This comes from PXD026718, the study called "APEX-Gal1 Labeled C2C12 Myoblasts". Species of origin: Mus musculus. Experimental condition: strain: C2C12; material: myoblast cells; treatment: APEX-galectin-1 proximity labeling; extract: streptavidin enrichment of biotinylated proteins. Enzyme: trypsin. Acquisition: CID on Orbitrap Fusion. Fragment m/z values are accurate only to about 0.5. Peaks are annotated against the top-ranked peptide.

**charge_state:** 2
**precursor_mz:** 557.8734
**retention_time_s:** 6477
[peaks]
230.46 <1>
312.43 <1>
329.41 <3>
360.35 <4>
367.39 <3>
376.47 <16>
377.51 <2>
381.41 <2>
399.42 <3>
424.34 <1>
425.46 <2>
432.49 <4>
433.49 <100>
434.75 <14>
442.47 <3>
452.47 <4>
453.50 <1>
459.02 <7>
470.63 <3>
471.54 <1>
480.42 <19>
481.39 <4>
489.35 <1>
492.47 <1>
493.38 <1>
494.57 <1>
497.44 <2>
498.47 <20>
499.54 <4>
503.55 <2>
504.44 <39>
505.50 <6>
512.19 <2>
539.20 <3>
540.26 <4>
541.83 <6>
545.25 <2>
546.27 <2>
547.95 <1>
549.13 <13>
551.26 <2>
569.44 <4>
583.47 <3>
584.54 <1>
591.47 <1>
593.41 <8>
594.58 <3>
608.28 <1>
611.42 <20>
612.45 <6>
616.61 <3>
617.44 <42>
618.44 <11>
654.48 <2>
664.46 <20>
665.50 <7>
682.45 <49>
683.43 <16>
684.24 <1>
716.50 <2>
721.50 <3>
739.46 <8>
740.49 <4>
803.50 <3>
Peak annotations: y1 (376.47), y1 M+1 (377.51), b4 (399.42), y2 (433.49), b5-H2O (480.42), b5-H2O M+1 (481.39), b5 (498.47), b5 M+1 (499.54), y3 (504.44), y3 M+1 (505.50), precursor-H2O++ (549.13), b6-H2O (593.41), b6-H2O M+1 (594.58), b6 (611.42), b6 M+1 (612.45), y4 (617.44), y4 M+1 (618.44), b7-H2O (664.46), b7-H2O M+1 (665.50), b7 (682.45), b7 M+1 (683.43), y5 (716.50), b8-H2O (721.50), b8 (739.46), b8 M+1 (740.49), y6 (803.50)
Peptide call: VVLSVIAGK[TMT6plex]
Probability: 0.99
Mods: a TMT 6/10/11-plex tag on K9
Calculated mass: 1113.7324 Da
Error: -0.2 ppm
Bond coverage: 6 of 8
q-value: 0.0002
Order taken from the database: V1-L3